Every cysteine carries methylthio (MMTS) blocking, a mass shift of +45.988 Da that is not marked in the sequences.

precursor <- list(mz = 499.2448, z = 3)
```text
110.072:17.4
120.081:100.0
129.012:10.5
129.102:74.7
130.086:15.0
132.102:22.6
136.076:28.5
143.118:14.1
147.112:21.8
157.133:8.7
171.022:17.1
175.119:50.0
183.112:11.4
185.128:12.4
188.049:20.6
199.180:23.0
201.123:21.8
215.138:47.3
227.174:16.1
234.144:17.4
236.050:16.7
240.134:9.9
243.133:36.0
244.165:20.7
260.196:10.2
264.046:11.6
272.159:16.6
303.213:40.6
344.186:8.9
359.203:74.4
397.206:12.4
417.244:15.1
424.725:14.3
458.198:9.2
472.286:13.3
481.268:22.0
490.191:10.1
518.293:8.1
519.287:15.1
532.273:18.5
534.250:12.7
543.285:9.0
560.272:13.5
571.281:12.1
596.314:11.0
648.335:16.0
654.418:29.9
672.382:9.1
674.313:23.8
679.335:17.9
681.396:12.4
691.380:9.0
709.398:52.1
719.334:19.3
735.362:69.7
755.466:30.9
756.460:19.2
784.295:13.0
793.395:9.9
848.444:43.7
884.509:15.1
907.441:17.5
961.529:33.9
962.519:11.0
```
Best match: NCSAILLSETDKR, near certain, 99%
Modified residues: only the fixed ones
Theoretical neutral mass: 1494.7170 Da
Bond coverage: 8 of 12
Source protein: DNA-directed RNA polymerase III subunit RPC1 (RPO31, P04051)
Position in protein: 109-121
Taxon: Saccharomyces cerevisiae
Order taken from the database: N1-C2, S3-I5, T10-D11
Explained peaks: y1 175.119, a2 236.050, b2 264.046, internal SAI 272.159, y2 303.213, y7++ 424.725, y8++ 481.268, y4 519.287, y5 648.335, y6 735.362, y7 848.444, y8 961.529

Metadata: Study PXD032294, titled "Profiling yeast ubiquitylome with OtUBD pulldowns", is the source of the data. Origin (species): Saccharomyces cerevisiae. Digestion enzyme: trypsin. Measured on Q Exactive.